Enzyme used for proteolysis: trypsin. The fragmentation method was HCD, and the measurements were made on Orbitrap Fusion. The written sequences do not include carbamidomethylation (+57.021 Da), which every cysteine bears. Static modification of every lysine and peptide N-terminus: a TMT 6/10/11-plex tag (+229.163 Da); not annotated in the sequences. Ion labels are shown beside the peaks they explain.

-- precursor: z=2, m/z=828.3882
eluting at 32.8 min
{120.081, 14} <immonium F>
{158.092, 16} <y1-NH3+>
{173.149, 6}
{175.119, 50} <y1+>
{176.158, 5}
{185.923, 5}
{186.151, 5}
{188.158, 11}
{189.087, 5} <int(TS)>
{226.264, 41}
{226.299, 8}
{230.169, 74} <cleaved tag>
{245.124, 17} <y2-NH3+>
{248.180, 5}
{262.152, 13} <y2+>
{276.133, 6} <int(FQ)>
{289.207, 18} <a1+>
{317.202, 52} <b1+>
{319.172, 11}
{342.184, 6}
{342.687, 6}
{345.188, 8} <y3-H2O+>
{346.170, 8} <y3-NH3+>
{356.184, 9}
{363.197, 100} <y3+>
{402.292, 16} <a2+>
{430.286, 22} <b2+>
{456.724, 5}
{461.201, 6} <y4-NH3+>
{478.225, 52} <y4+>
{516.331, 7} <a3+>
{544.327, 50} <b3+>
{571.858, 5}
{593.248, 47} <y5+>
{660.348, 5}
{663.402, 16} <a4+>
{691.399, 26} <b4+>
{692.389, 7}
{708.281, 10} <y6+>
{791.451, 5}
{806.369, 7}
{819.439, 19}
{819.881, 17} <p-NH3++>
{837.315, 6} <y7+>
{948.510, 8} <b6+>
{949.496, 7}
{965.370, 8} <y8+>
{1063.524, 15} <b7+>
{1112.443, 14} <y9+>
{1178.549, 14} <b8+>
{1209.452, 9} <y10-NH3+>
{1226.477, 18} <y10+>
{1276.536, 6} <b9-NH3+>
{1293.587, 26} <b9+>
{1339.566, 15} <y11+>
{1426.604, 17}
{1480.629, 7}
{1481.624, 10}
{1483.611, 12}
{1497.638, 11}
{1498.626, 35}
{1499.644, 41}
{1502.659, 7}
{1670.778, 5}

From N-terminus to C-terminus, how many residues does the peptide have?
A total of 12 residues.

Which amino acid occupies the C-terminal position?
Arginine, R.

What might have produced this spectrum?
{"SLNFQEDDDTSR": 0.99}

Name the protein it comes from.
Phosphorylated adapter RNA export protein (PHAX, Q9H814), residues 340 to 351.

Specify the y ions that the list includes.
y1, y2, y3, y4, y5, y6, y7, y8, y9, y10 and y11.

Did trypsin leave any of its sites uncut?
No missed cleavages.